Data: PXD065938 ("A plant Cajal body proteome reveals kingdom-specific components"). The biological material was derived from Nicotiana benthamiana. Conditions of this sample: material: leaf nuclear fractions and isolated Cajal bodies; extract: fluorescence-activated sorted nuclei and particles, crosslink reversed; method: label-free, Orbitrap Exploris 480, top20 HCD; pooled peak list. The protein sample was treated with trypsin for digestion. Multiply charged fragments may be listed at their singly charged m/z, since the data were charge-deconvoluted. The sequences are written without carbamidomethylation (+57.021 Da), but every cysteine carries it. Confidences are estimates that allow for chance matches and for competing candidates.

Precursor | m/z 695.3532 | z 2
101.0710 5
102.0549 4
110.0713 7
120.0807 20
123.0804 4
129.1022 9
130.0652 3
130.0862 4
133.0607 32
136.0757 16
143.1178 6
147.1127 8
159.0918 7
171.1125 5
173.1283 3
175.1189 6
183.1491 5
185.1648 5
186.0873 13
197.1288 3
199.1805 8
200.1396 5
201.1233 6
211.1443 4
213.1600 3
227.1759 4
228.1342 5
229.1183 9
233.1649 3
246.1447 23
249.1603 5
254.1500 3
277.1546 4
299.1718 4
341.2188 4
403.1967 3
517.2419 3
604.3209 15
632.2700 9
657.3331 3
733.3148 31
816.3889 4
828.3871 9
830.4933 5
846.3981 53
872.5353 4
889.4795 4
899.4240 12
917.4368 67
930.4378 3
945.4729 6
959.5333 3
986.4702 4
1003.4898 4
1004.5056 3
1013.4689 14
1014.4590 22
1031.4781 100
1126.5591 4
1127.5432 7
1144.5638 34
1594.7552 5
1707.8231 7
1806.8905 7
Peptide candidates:
#1 TPGFSGADLANLLN - confident
Theoretical neutral mass: 1388.6936 Da | Error: -1.3 ppm | Share of listed intensity explained: 70% | Backbone bonds with an ion: 7 of 13 | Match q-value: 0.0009
Annotation:
101.0710 5 unassigned
102.0549 4 unassigned
110.0713 7 unassigned
120.0807 20 Imm-F
123.0804 4 unassigned
129.1022 9 unassigned
130.0652 3 unassigned
130.0862 4 unassigned
133.0607 32 y1
136.0757 16 unassigned
143.1178 6 unassigned
147.1127 8 unassigned
159.0918 7 unassigned
171.1125 5 a2
173.1283 3 unassigned
175.1189 6 unassigned
183.1491 5 unassigned
185.1648 5 unassigned
186.0873 13 internal AN
197.1288 3 unassigned
199.1805 8 internal LL-CO
200.1396 5 unassigned
201.1233 6 unassigned
211.1443 4 unassigned
213.1600 3 unassigned
227.1759 4 internal LL
228.1342 5 a3
229.1183 9 y2-NH3
233.1649 3 unassigned
246.1447 23 y2
249.1603 5 unassigned
254.1500 3 unassigned
277.1546 4 unassigned
299.1718 4 internal LAN
341.2188 4 y3-H2O
403.1967 3 b4
517.2419 3 internal PGFSGA
604.3209 15 unassigned
632.2700 9 unassigned
657.3331 3 unassigned
733.3148 31 b8
816.3889 4 unassigned
828.3871 9 b9-H2O
830.4933 5 unassigned
846.3981 53 b9
872.5353 4 unassigned
889.4795 4 unassigned
899.4240 12 b10-H2O
917.4368 67 b10
930.4378 3 unassigned
945.4729 6 unassigned
959.5333 3 unassigned
986.4702 4 unassigned
1003.4898 4 a11
1004.5056 3 unassigned
1013.4689 14 b11-H2O
1014.4590 22 b11-NH3
1031.4781 100 b11
1126.5591 4 b12-H2O
1127.5432 7 b12-NH3
1144.5638 34 b12
1594.7552 5 unassigned
1707.8231 7 unassigned
1806.8905 7 unassigned